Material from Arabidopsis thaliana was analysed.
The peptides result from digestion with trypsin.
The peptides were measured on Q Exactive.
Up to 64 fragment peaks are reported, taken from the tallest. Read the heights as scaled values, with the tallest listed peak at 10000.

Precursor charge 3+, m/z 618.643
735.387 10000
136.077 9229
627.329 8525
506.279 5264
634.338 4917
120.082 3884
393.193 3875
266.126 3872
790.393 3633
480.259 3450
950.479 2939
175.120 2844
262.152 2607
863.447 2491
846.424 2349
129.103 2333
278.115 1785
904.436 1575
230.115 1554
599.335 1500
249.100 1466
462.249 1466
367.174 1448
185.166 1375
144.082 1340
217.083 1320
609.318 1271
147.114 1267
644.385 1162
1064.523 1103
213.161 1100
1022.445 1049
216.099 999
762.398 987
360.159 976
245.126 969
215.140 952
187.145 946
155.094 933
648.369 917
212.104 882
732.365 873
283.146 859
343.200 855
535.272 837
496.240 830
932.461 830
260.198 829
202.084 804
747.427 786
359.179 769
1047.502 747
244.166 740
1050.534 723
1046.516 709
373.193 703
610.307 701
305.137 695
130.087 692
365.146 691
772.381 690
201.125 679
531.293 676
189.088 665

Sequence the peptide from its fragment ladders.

Neutral mass 1852.907 Da (precursor m/z 618.643, 3+).

y-ion ladder, read starting at the C-terminus, from H2O plus a proton (19.018):
y1 175.120: +156.102 = R
y2 262.152: +87.032 = S
y3 393.193: +131.041 = M
y4 506.279: +113.086 = L/I
y5 634.338: +128.059 = Q
y6 735.387: +101.049 = T
y7 863.447: +128.060 = Q
y8 950.479: +87.032 = S
y9 1064.523: +114.044 = N
The last y ion falls 789.39 short of MH+, which corresponds to a stretch of undetermined residues

b ladder from the N-terminus, baseline proton = 1.007:
b2 266.126: +265.119 = a gap that could be H + Q
b3 367.174: +101.048 = T
b4 480.259: +113.085 = L/I
b5 627.329: +147.070 = F
b6 790.393: +163.064 = Y
b7 904.436: +114.043 = N

Result: [265.119 Da]TLFYNSQTQLMSR, incomplete where a mass is shown. Leu and Ile weigh the same, so both are written L.

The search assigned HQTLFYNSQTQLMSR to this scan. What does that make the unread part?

265.119 = HQ (calculated 265.117)
The whole peptide comes to 1852.889 Da, against 1852.907 measured.

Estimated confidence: 99%
Peak annotations: imm(F) (120.082), imm(Y) (136.077), y(1) (175.120), TL-CO internal (187.145), NS internal (202.084), QT-H2O internal (212.104), TL internal (215.140), SQ internal (216.099), QT internal (230.115), y(2)-NH3 (245.126), b(2)-NH3 (249.100), y(2) (262.152), b(2) (266.126), YN internal (278.115), QTL internal (343.200), YNS internal (365.146), b(3) (367.174), QLM internal (373.193), y(3) (393.193), b(4)-H2O (462.249), b(4) (480.259), b(8)++ (496.240), y(4) (506.279), a(5) (599.335), b(5)-H2O (609.318), b(5)-NH3 (610.307), b(5) (627.329), y(5) (634.338), y(6) (735.387), a(6) (762.398), b(6)-H2O (772.381), b(6) (790.393), y(7)-NH3 (846.424), y(7) (863.447), b(7) (904.436), y(8)-H2O (932.461), y(8) (950.479), y(9)-H2O (1046.516), y(9)-NH3 (1047.502), y(9) (1064.523)